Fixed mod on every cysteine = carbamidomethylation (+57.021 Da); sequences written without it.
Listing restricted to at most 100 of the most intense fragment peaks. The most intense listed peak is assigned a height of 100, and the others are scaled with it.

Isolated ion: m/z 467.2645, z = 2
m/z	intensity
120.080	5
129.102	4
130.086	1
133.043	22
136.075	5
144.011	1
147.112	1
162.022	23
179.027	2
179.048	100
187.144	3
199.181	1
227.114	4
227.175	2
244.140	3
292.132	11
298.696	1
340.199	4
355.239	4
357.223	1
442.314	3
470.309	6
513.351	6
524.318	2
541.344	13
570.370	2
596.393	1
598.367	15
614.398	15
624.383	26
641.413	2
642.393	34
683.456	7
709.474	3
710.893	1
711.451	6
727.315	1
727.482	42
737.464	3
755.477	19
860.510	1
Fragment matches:
  179.048 y1 +C
  292.132 y2 +L
  244.140 b2 +SR
  357.223 b3 +L
  470.309 b4 +L
  541.344 b5 +A
  642.393 b6 +T
  755.477 b7 +L
  227.114 b2-NH3
  340.199 b3-NH3
  524.318 b5-NH3
  624.383 b6-H2O
  737.464 b7-H2O
  442.314 a4
  513.351 a5
  614.398 a6
  727.482 a7
  199.181 int LL-CO
  227.175 int LL
  133.043 C(cam) immonium
Putative peptide: SRLLATLC
Posterior probability: 99%
Mods: only the fixed ones; Elemental formula: C39H72N12O12S; Explained intensity: 78%; Peptide ends: one end was not made by the enzyme; Order taken from the database: S1-R2

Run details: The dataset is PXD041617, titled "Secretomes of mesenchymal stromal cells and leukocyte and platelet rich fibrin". Sampled organism(s): Homo sapiens. Experimental condition: material: L-PRF conditioned medium; extract: conditioned medium, 3 kDa ultrafiltration. The peptides come from proteins digested with trypsin. Acquired on LTQ Orbitrap Elite with HCD.